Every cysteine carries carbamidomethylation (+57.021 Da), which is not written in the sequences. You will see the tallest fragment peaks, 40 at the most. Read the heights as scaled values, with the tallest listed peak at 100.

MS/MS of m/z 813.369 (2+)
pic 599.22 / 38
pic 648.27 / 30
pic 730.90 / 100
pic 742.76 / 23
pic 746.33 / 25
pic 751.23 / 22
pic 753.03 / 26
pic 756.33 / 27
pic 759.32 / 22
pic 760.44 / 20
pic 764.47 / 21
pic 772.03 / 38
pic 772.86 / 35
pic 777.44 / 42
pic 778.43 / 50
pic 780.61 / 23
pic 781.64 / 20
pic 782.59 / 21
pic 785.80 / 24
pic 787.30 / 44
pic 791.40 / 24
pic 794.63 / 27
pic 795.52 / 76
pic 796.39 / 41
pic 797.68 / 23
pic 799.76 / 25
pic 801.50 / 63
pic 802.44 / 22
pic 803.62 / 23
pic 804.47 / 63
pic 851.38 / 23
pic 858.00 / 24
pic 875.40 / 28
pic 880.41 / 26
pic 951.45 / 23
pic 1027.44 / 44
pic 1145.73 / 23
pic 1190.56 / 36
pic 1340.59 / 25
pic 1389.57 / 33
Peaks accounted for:
b6	599.22
b7	746.33
y7	751.23
precursor-H2O++	804.47
b8	875.40
y8	880.41
y9	1027.44
b11	1190.56
y12	1340.59
b13	1389.57
ID: GVEPSEFEDTVAQAF
ID confidence: good, 85%
Next best: none close
Theoretical neutral mass: 1624.7257 Da
Matched intensity: 26%
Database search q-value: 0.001
Observed mass: 1624.723 Da
Residues whose order the peaks leave open: G1-E3, P4-E6, D9-V11, A12-Q13, A14-F15

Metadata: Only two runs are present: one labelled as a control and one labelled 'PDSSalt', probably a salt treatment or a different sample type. enzyme=trypsin. Fragmentation technique: CID. Fragment masses are of low resolution, good to about 0.5 m/z.